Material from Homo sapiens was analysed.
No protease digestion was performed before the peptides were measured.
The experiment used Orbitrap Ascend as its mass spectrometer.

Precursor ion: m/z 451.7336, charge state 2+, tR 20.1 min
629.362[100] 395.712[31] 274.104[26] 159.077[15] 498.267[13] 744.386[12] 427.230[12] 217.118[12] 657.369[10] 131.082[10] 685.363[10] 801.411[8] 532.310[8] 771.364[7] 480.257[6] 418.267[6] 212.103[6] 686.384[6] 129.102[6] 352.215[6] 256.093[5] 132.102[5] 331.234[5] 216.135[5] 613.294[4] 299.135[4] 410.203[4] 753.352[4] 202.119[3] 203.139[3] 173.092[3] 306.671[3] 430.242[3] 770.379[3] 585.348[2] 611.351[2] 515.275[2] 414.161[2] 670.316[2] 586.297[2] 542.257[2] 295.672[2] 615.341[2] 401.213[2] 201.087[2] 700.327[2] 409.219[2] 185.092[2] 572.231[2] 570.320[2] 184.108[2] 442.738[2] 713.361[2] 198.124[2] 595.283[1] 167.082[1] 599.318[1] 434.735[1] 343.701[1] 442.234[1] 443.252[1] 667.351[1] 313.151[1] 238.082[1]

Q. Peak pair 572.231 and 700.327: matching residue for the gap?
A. The observed gap, 128.096, agrees with the residue mass of lysine (K), 128.095.

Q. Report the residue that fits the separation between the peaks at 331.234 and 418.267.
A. With a residue mass of 87.032, serine (S) matches the gap of 87.033.

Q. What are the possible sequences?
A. TGDPNSKAL 99%

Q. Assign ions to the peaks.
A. 132.102 (y1), 203.139 (y2), 331.234 (y3), 418.267 (y4), 532.310 (y5), 629.362 (y6), 744.386 (y7), 801.411 (y8), 401.213 (y8^2), 159.077 (b2), 274.104 (b3), 572.231 (b6), 700.327 (b7), 771.364 (b8), 611.351 (y6-18), 306.671 (y6-17^2), 256.093 (b3-18), 753.352 (b8-18), 131.082 (a2), 184.108 (internal PN-28), 198.124 (internal SK-18), 212.103 (internal PN), 216.135 (internal SK), 299.135 (internal PNS), 414.161 (internal DPNS), 427.230 (internal PNSK), 498.267 (internal PNSKA)

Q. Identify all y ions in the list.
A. y1, y2, y3, y4, y5, y6, y7 and y8.

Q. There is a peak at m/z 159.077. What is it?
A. The ion b2 accounts for m/z 159.077: the first 2 residues (TG), charge 1+.

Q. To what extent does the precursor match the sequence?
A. We calculate m/z 451.7325, so the error is +2.4 ppm.

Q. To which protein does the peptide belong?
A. Carboxylesterase 3 (CES3, Q6UWW8), residues 506 to 514.